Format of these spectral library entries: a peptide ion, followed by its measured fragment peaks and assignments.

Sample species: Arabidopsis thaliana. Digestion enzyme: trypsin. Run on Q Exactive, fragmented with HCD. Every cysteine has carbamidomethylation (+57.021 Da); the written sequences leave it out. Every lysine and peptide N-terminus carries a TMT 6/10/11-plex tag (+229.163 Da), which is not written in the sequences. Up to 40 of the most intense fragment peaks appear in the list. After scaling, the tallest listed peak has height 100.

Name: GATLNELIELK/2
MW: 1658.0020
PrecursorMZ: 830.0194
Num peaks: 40
159.093 18
169.099 14
175.121 23
175.158 9
188.162 9
226.713 44
230.173 100 intact tag
248.185 17
287.196 19 b1
330.238 20 a2
355.182 46
358.235 28 b2
376.281 58 y1
431.285 10 a3
440.270 10
459.283 43 b3
468.263 11
489.366 42 y2
572.370 29 b4
618.409 39 y3
686.414 28 b5
687.407 13 b5 isotope
731.503 26 y4
786.432 10
787.451 15 a6
812.453 16
813.435 20
815.459 67 b6
821.013 10 prec-H2O^2+
821.513 21 prec-NH3^2+
844.576 15 y5
928.542 56 b7
973.610 11
1041.632 29 b8
1087.669 17 y7
1170.674 32 b9
1284.758 11
1501.895 29
1502.902 31
1504.900 24
P(correct): 99%

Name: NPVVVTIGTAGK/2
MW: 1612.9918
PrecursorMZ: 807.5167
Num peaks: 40
110.073 19
120.083 10
136.078 12
169.137 8 int. PV-CO
173.153 9
175.121 11
176.163 7
194.133 7
197.132 11 int. PV
226.720 54
230.174 100 intact tag
248.184 54
296.202 13 int. PVV
316.223 19 a1
344.219 82 b1
376.282 32 y1
433.306 20 y2
441.274 12 b2
504.345 15 y3
512.348 13 a3
540.344 31 b3
605.396 11 y4
611.423 7 a4
639.415 35 b4
662.413 47 y5
738.481 28 b5
761.373 7
775.503 17 y6
776.496 7 y6 isotope
795.517 7
821.515 7 b6-H2O
839.538 17 b6
860.442 7
876.545 36 y7
975.625 27 y8
976.607 11
1074.690 21 y9
1270.818 23 y11
1457.871 7
1458.900 8
P(correct): 99%

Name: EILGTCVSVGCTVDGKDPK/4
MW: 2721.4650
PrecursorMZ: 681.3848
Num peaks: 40
110.073 21
120.083 21
133.045 36 immonium C(cam)
136.078 70
175.122 14
226.720 87
230.173 50 intact tag
247.117 15
248.184 30
329.134 12
376.281 45 y1
397.741 13
463.315 20
472.307 26 b2
473.336 100 y2
501.830 48 y5^2+
530.327 14 int. DGK
559.342 24 y6^2+
585.392 24 b3
608.879 16 y7^2+
609.373 14 y7^2+ isotope
626.383 24
642.412 27 b4
659.392 12
659.904 15
673.379 12
725.454 17 b5-H2O
739.412 12 y9^2+
742.417 15
743.462 39 b5
760.411 24
767.929 46 y10^2+
812.486 19
832.491 12
861.489 15
876.487 14
903.491 26 b6
923.481 32
1062.534 20
1071.587 22 b8-H2O
P(correct): 99%

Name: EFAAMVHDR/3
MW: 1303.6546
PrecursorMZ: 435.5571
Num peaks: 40
110.071 100 immonium H
112.087 7 immonium R-NH3
116.070 5
120.081 17 immonium F
136.076 9
155.081 15
156.076 11
158.092 7 y1-NH3
175.118 52 y1
214.105 8 y3^2+
214.607 9
226.720 33
230.169 36 intact tag
248.179 57
290.145 9 y2
331.215 6 a1
358.227 6
359.212 17 b1
376.276 20
388.747 6
427.205 17 y3
428.201 9 y3 isotope
431.280 7
437.265 9
437.782 5
444.761 6
475.339 5
478.283 5 a2
479.280 6
506.281 22 b2
508.283 16
513.292 6
526.270 10 y4
527.278 10
577.310 25 b3
648.359 12 b4
649.360 23
659.318 5
781.400 5
1260.613 5
P(correct): 99%

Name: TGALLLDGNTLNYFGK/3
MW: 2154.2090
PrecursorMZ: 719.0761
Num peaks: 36
112.593 10
120.080 24 immonium F
136.075 31 immonium Y
175.118 14
198.089 12
226.700 45
226.732 100
227.102 24
229.117 15 int. LD
230.168 51 intact tag
248.179 62
249.125 11
333.123 11
336.689 10
370.133 23
376.274 48 y1
433.295 76 y2
459.277 35 b3
465.206 11
514.345 10
523.343 10
572.358 85 b4
574.341 11
580.362 66 y3
593.838 25
685.446 73 b5
743.427 31 y4
798.528 26 b6
856.439 13
857.463 30 y5
858.477 31 y5 isotope
859.469 19 y5 2nd isotope
913.546 32 b7
970.548 13 b8
971.576 20
1512.599 11
P(correct): 99%